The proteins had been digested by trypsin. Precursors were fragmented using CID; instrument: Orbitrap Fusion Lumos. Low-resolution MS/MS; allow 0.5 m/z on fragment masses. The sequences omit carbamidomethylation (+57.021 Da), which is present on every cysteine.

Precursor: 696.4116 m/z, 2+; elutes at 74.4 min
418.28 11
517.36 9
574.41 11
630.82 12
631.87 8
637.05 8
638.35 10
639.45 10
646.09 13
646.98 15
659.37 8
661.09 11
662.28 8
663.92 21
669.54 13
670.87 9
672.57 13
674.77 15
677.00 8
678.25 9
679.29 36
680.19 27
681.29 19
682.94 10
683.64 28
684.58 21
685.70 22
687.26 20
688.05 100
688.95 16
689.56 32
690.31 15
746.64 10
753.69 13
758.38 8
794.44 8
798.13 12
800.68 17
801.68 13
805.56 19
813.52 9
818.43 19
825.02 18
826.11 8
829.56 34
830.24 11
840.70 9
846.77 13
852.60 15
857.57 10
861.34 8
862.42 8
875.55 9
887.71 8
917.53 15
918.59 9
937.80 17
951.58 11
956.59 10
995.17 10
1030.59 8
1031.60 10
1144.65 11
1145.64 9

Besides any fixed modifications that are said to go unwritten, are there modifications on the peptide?
None.

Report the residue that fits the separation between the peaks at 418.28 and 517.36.
Taking the difference yields 99.08, in agreement with valine (V), residue mass 99.07.

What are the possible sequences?
  TFLLVDSVVGITK (confidence 99%)

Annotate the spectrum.
b6+ at 689.56 | y8+ at 818.43 | y9+ at 917.53 | y12++ at 646.09 | y4+ at 418.28 | b11+ at 1144.65 | b5+ at 574.41 | b9-H2O+ at 956.59 | b10+ at 1031.60 | b8+ at 875.55 | y5+ at 517.36 | y9+ isotope at 918.59 | b11+ isotope at 1145.64 | b7-H2O+ at 758.38 | y10+ at 1030.59

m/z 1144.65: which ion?
m/z: 1144.65 | Ion: b11+ | Description: the first 11 residues (TFLLVDSVVGI), charge 1+